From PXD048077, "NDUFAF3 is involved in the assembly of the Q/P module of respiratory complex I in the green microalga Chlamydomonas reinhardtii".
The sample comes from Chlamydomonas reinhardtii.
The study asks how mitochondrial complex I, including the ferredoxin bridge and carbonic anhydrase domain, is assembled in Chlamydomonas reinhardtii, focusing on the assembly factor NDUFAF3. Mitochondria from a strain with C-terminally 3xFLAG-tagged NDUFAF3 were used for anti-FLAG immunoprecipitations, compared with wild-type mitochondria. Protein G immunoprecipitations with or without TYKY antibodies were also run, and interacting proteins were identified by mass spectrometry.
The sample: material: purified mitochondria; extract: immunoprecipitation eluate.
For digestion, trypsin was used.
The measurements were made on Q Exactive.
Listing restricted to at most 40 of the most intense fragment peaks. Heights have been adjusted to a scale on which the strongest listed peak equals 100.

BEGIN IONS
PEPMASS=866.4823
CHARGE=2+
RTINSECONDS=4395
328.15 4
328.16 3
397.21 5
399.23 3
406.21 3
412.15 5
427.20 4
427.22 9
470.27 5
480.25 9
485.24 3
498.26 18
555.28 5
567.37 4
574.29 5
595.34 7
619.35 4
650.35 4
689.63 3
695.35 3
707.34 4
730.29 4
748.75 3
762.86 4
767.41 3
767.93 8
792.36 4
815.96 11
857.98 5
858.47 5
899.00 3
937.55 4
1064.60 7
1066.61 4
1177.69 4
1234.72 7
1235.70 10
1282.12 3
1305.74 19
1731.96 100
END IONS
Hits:
#1 TPEVAGLQDLLVYSVK (confidence 0.90)
Modified residues: none | Elemental formula: C79H130N18O25 | Precursor mass error: +2.7 ppm | Explained intensity: 70% | Backbone bonds with an ion: 7 of 15 | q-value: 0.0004 | Neutral mass: 1730.950 Da | Stretches of unproven order: P2-E3, Q8-L11, V12-K16
Ions assigned: 595.34 y5 | 1064.60 y9 | 1177.69 y10 | 1234.72 y11 | 1305.74 y12 | 815.96 y15²⁺ | 328.15 b3 | 427.22 b4 | 498.26 b5 | 555.28 b6 | 480.25 b5-H2O | 650.35 b7-H2O | 399.23 a4 | 470.27 a5 | 857.98 precursor-NH3²⁺ | 1731.96 precursor | 397.21 int. PEVA